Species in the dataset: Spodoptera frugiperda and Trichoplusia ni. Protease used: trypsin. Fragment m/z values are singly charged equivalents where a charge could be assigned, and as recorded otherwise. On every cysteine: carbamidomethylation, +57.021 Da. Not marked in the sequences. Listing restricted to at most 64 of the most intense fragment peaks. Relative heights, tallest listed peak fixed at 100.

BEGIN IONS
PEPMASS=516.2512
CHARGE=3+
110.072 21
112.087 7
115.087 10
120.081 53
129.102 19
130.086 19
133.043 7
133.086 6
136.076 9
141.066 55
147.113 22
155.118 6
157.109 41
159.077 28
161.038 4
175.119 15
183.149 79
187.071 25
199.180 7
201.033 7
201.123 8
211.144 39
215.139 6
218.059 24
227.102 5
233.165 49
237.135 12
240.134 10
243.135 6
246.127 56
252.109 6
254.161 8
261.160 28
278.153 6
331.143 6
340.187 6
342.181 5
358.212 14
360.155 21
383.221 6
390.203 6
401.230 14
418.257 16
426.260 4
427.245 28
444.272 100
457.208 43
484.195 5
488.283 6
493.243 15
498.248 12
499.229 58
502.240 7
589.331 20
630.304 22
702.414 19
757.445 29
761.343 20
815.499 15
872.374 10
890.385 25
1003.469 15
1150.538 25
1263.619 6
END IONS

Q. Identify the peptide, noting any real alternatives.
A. ADPLFLEMHNTMK
Probability: 99%

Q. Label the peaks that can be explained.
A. {"110.072": "imm H", "120.081": "imm F", "129.102": "y1-H2O", "130.086": "y1-NH3", "147.113": "y1", "159.077": "a2", "187.071": "b2", "278.153": "y2", "358.212": "internal PLF", "390.203": "internal FLE", "484.195": "internal MHNT", "493.243": "y4", "502.240": "y8^2", "630.304": "y5", "761.343": "y6", "872.374": "y7-H2O", "890.385": "y7", "1003.469": "y8", "1150.538": "y9", "1263.619": "y10"}

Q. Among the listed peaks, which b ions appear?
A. b2.